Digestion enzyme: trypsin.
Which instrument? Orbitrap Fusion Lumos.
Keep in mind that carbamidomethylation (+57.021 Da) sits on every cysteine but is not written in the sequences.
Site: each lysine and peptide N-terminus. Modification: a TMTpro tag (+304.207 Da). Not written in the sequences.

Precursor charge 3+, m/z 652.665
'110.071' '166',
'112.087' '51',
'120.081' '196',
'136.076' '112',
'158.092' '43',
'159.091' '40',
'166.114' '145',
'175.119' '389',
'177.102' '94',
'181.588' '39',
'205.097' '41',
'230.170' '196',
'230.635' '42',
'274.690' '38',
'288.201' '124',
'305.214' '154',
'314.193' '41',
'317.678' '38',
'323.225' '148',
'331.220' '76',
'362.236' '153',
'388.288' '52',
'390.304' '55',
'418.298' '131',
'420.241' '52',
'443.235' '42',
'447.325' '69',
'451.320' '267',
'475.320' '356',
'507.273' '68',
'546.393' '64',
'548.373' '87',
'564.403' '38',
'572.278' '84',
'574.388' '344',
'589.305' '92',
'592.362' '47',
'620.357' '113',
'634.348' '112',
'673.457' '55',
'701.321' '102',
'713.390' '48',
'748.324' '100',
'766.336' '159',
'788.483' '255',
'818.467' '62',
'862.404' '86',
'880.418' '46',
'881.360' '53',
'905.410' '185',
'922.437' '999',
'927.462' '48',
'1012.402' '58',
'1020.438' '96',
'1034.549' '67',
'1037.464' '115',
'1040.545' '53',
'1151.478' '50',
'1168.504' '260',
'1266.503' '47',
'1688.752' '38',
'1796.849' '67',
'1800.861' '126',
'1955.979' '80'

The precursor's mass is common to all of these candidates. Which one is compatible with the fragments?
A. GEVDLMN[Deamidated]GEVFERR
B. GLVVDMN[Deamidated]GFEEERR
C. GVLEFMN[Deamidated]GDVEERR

Candidate B, GLVVDMN[Deamidated]GFEEERR.

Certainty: 99%
Fragment ions: y7 = 922.437 | y1 = 175.119 | b2 = 475.320 | b3 = 574.388 | y9 = 1168.504 | b5 = 788.483 | imm(F) = 120.081 | y7-17 = 905.410 | whole tag = 305.214 | b1 = 362.236 | y2^2+ = 166.114 | y8 = 1037.464 | y5-17 = 701.321 | y8-17 = 1020.438 | internal GF-28 = 177.102 | y4 = 589.305 | y4-17 = 572.278 | p = 1955.979 | y2 = 331.220 | a2 = 447.325 | b7 = 1034.549 | a3 = 546.393 | b4 = 673.457 | imm(R-17) = 112.087 | y9-17 = 1151.478 | y10-17 = 1266.503 | y1-17 = 158.092 | y3^2+ = 230.635 | y3-17 = 443.235 | y2-17 = 314.193 | internal GF = 205.097